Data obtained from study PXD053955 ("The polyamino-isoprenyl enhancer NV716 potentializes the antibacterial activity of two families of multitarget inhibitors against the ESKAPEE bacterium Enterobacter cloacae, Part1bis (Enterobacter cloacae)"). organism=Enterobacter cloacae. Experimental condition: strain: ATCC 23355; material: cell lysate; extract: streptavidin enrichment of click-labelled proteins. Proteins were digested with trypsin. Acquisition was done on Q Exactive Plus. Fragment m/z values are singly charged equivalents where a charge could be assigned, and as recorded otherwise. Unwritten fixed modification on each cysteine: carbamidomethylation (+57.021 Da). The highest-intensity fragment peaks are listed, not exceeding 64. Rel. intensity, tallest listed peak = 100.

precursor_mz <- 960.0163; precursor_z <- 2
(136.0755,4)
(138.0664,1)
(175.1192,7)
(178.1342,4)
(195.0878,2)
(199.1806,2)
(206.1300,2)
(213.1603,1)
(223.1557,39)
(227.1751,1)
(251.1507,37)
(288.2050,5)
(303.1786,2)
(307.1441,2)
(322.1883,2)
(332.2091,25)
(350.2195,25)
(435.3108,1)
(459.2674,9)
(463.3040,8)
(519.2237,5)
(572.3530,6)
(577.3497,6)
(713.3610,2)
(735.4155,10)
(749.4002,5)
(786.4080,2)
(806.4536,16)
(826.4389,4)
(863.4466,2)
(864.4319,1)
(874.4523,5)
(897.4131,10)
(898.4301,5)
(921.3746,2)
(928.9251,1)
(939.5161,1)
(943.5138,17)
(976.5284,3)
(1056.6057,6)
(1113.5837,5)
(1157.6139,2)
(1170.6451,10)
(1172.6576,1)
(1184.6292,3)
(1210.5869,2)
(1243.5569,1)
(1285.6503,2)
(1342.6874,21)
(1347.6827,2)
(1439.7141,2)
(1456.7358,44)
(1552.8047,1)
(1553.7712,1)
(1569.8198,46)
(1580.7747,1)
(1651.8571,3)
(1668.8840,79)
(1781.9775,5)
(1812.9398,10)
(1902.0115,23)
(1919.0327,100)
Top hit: HIVINGDNLHAYLGVQR (prob. 0.99)
PTMs: none | Error: +0.4 ppm | Matched intensity: 85% | Bonds covered: 14 of 16 | Neutral mass: 1918.018 Da | Stretches of unproven order: G6-D7, G14-V15
Peak annotations:
(136.0755,4) (immonium Y)
(138.0664,1) (?)
(175.1192,7) (y1)
(178.1342,4) (?)
(195.0878,2) (?)
(199.1806,2) (?)
(206.1300,2) (?)
(213.1603,1) (internal-IV)
(223.1557,39) (a2)
(227.1751,1) (?)
(251.1507,37) (b2)
(288.2050,5) (?)
(303.1786,2) (y2)
(307.1441,2) (?)
(322.1883,2) (internal-LHA)
(332.2091,25) (b3-H2O)
(350.2195,25) (b3)
(435.3108,1) (a4)
(459.2674,9) (y4)
(463.3040,8) (b4)
(519.2237,5) (?)
(572.3530,6) (y5)
(577.3497,6) (b5)
(713.3610,2) (?)
(735.4155,10) (y6)
(749.4002,5) (b7)
(786.4080,2) (?)
(806.4536,16) (y7)
(826.4389,4) (y15-NH3++)
(863.4466,2) (b8)
(864.4319,1) (?)
(874.4523,5) (?)
(897.4131,10) (?)
(898.4301,5) (?)
(921.3746,2) (?)
(928.9251,1) (?)
(939.5161,1) (?)
(943.5138,17) (y8)
(976.5284,3) (b9)
(1056.6057,6) (y9)
(1113.5837,5) (b10)
(1157.6139,2) (?)
(1170.6451,10) (y10)
(1172.6576,1) (?)
(1184.6292,3) (b11)
(1210.5869,2) (?)
(1243.5569,1) (?)
(1285.6503,2) (?)
(1342.6874,21) (y12)
(1347.6827,2) (b12)
(1439.7141,2) (y13-NH3)
(1456.7358,44) (y13)
(1552.8047,1) (y14-NH3)
(1553.7712,1) (?)
(1569.8198,46) (y14)
(1580.7747,1) (?)
(1651.8571,3) (y15-NH3)
(1668.8840,79) (y15)
(1781.9775,5) (y16)
(1812.9398,10) (?)
(1902.0115,23) (?)
(1919.0327,100) (p)